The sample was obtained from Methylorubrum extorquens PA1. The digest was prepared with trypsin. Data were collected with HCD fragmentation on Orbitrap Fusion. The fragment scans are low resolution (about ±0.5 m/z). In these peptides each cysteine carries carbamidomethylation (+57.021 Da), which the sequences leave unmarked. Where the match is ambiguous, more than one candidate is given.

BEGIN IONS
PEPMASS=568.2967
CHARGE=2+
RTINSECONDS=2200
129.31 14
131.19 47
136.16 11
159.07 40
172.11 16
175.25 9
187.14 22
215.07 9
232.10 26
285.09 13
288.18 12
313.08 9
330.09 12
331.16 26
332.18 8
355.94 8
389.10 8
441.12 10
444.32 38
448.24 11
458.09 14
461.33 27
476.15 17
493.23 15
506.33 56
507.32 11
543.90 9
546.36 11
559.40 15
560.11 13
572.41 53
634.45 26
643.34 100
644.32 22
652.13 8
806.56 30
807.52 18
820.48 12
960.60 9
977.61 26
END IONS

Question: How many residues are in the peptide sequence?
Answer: 11 amino acid residues.

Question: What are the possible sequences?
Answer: SAGNYAQIVGR
Chance of being right: 99%
Not ruled out: none close

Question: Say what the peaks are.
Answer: 131.19 = a2, 136.16 = Y immonium, 159.07 = b2, 175.25 = y1, 215.07 = y2-NH3, 232.10 = y2, 313.08 = b4-NH3, 330.09 = b4, 331.16 = y3, 444.32 = y4, 476.15 = b5-NH3, 493.23 = b5, 546.36 = b6-H2O, 559.40 = precursor-H2O++, 572.41 = y5, 643.34 = y6, 644.32 = y6 iso1, 806.56 = y7, 807.52 = y7 iso1, 960.60 = y9-NH3, 977.61 = y9

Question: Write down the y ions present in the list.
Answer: y1, y2, y3, y4, y5, y6, y7 and y9.